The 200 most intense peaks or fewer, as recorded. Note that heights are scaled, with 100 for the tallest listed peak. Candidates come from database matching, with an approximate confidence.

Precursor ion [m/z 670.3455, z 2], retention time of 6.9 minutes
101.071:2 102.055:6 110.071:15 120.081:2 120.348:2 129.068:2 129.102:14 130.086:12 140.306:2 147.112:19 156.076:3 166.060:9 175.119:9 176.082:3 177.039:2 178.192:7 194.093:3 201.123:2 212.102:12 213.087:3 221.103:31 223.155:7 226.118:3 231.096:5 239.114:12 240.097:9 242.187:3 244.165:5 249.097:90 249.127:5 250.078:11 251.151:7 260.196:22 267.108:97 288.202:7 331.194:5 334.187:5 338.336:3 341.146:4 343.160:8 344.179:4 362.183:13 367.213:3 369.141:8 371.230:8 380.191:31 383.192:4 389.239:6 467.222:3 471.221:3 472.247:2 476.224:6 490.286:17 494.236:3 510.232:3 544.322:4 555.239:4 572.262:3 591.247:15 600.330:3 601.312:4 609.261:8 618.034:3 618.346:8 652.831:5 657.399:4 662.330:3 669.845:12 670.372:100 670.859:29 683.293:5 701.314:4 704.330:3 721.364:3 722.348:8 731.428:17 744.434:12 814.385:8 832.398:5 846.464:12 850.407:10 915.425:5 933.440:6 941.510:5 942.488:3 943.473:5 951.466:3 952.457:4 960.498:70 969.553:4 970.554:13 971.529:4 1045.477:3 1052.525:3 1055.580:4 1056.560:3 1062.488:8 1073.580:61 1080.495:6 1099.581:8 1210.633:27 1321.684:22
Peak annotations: 147.11: y1; 260.20: y2; 389.24: y3; 490.29: y4; 618.35: y5; 731.43: y6; 960.50: y8; 1073.58: y9; 1210.63: y10; 267.11: b2; 380.19: b3; 494.24: b4; 609.26: b5; 722.35: b6; 850.41: b7; 476.22: b8++; 1080.50: b9; 129.10: y1-H2O; 130.09: y1-NH3; 242.19: y2-H2O; 371.23: y3-H2O; 600.33: y5-H2O; 601.31: y5-NH3; 942.49: y8-H2O; 943.47: y8-NH3; 1055.58: y9-H2O; 1056.56: y9-NH3; 249.10: b2-H2O; 362.18: b3-H2O; 591.25: b5-H2O; 704.33: b6-H2O; 832.40: b7-H2O; 933.44: b8-H2O; 467.22: b8-H2O++; 1062.49: b9-H2O; 102.06: a1; 239.11: a2; 213.09: internal TE-H2O; 223.16: internal HI-CO; 231.10: internal TE; 251.15: internal HI; 343.16: internal IND; 344.18: internal TEL; 471.22: internal NDLQ; 101.07: Q immonium; 110.07: H immonium
Sequence: EHINDLQTELK
How sure: 0.99
Alternative assignments: -
Chemical formula: C57H94N16O21; Mass error: -1.1 ppm; Bond coverage: 10 of 10; Neutral mass: 1338.676 Da

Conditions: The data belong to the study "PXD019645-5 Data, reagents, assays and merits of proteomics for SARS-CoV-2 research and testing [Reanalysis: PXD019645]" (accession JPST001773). Proteolytic enzyme: trypsin. The instrument used was Orbitrap Fusion Lumos.